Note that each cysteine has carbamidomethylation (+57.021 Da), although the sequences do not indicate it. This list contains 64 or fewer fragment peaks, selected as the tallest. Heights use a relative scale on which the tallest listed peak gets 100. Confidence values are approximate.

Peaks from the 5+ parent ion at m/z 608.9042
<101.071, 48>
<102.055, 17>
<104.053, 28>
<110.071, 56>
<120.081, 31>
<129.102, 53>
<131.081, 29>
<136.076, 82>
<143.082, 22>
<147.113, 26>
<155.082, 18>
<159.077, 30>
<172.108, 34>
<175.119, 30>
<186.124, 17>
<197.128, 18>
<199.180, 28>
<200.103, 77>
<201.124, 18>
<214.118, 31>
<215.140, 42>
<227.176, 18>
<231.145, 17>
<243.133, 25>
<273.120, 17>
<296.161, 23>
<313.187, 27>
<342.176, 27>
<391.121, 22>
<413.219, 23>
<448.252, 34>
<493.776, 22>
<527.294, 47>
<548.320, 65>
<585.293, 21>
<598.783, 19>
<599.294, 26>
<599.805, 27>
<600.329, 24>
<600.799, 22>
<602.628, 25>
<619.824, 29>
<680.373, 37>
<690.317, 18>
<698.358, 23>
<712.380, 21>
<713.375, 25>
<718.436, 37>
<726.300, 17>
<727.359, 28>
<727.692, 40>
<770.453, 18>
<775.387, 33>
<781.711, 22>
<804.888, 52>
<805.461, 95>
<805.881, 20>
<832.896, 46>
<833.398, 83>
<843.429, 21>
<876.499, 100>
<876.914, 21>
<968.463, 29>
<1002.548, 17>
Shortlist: {"QAILSGQYSAGDKLPSEHELTETHSVSR": "fairly high, 90%"}
Elemental formula: C129H206N38O47 | Monoisotopic mass: 3039.4898 Da | Error: -1.7 ppm | Matched intensity: 31% | Cleavages seen: 7 of 27 | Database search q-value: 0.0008 | Measured neutral mass: 3039.485 Da
Explained peaks: 136.076: Imm-Y; 200.103: b2; 110.071: Imm-H; 804.888: y14^2; 101.071: a1; 727.692: y20^3 13C; 680.373: b7-H2O; 172.108: a2; 448.252: y4; 175.119: y1; 727.359: y20^3; 313.187: b3; 296.161: b3-NH3; 781.711: y21^3; 843.429: b8-H2O; 102.055: Imm-E; 273.120: int SGQ
Apparently also in the isolation window: AAAQASGLPLYR (2+, m/z 609.34): 143.082: b2; 214.118: b3; 342.176: b4; 548.320: y4; 805.461: y7; 876.499: y8

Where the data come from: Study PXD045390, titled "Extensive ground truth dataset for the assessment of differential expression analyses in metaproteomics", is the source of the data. Enzyme used for proteolysis: trypsin. Instrument = Orbitrap Exploris 480; fragmentation = HCD.